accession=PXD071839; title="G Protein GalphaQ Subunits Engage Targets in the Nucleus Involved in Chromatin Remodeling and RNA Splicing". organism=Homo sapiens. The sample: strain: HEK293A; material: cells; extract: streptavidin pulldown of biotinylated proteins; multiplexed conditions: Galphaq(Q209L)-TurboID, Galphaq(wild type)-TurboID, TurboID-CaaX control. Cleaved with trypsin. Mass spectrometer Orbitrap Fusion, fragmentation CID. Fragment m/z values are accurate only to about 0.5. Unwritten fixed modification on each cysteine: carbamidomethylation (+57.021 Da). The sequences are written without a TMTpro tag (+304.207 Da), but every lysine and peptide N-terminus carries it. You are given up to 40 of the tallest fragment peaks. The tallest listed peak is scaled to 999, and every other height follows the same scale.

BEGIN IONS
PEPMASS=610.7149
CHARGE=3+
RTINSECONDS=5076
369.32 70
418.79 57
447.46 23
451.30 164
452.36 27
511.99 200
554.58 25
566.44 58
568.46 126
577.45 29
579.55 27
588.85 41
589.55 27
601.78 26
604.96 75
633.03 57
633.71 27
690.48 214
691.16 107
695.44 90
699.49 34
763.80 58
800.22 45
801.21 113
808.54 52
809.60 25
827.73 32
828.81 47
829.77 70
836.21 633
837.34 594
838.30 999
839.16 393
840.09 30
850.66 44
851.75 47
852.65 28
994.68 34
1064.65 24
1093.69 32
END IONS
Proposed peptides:
1) KVGEIEDK [0.99]
Monoisotopic mass: 1829.1080 Da
Precursor mass error: +8.1 ppm
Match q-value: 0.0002
Taxon: Homo sapiens
Measured neutral mass: 1829.123 Da
Residues the ladder does not order: none
Interpreted peaks: 369.32 (b1++) | 447.46 (b3++) | 451.30 (y1+) | 452.36 (y1+ M+1) | 511.99 (b4++) | 566.44 (y2+) | 568.46 (b5++) | 633.03 (b6++) | 690.48 (b7++) | 695.44 (y3+) | 808.54 (y4+) | 809.60 (y4+ M+1) | 994.68 (y6+) | 1093.69 (y7+)